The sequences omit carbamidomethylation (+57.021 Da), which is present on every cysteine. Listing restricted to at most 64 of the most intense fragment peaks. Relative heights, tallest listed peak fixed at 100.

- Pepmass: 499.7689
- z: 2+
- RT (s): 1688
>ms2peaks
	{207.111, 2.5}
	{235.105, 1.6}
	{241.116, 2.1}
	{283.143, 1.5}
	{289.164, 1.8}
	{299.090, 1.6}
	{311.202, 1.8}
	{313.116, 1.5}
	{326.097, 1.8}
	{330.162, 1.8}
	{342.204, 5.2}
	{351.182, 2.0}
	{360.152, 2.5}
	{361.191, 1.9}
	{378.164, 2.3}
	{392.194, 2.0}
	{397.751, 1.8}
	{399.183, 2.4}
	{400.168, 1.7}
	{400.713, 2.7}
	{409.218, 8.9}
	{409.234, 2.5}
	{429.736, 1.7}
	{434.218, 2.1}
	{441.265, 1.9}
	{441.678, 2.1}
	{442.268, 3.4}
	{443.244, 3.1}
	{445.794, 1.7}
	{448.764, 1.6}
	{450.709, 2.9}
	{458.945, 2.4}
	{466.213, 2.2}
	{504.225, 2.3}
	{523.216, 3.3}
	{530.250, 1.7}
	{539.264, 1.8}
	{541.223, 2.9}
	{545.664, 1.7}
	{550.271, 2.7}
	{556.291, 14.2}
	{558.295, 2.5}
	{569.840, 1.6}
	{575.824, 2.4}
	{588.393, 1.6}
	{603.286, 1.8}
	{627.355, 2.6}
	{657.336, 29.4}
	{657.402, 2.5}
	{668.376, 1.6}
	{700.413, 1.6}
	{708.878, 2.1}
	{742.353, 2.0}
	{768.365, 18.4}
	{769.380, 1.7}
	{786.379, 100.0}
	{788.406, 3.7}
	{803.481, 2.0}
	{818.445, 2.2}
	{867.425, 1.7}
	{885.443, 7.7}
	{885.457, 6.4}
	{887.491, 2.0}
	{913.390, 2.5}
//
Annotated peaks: [(342.204, "b3"), (378.164, "int(ETF)"), (392.194, "y3-NH3"), (409.218, "y3"), (434.218, "y7-H2O²⁺"), (443.244, "b4"), (539.264, "y4-NH3"), (556.291, "y4"), (657.336, "y5"), (768.365, "y6-H2O"), (786.379, "y6"), (867.425, "y7-H2O"), (885.443, "y7")]
Sequence: LVETFYAR
Confidence in the match: 99%
Not ruled out: none
PTMs: none
Calculated mass: 997.5233 Da
Error: -0.0 ppm
Explained intensity: 64%
Backbone bonds with an ion: 5 of 7
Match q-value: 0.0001
Precursor neutral mass: 997.523 Da

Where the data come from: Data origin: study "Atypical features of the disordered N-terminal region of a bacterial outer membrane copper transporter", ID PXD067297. Biological source: Caulobacter vibrioides NA1000. The sample: strain: NA1000; medium: PYE. Cleavage enzyme: trypsin. The mass spectrometer used for acquisition was timsTOF Pro.